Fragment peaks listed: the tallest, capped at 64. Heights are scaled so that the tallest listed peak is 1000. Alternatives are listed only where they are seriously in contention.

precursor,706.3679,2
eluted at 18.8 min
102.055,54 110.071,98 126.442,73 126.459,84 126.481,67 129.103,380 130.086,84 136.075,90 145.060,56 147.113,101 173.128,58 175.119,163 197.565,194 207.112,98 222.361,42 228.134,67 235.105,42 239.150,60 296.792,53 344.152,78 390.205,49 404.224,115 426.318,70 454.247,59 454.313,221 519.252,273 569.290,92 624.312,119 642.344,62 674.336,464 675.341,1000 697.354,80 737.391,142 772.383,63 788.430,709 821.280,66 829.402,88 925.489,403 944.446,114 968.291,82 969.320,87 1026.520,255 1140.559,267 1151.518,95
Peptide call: ASINTHLGVEQSR
Probability correct: 99%
Not ruled out: n/a
Calculated mass: 1410.7215 Da | Precursor mass error: -0.2 ppm | Intensity explained: 54% | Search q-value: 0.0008 | Protein match: non-specific serine/threonine protein kinase (SMACR_01363, A0A8S8ZYD9) | Protein's organism: Sordaria macrospora | Neutral mass: 1410.721 Da
Assignments: 102.055 E immonium, 110.071 H immonium, 175.119 y1+, 228.134 int IN, 390.205 y3+, 454.247 y8-H2O++, 519.252 y4+, 624.312 b6+, 675.341 y6+, 697.354 p-H2O++, 737.391 b7+, 788.430 y7+, 925.489 y8+, 1026.520 y9+, 1140.559 y10+

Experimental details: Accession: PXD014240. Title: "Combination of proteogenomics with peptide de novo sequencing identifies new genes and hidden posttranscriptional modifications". Species sampled: Sordaria macrospora. Recorded for this sample: strain: R19027 (wild type); genotype: wild type; genome: PRJNA391581; material: mycelium; time: 7 days; medium: BMM liquid medium; method: trypsin digestion, pH 8. The digesting enzyme was trypsin.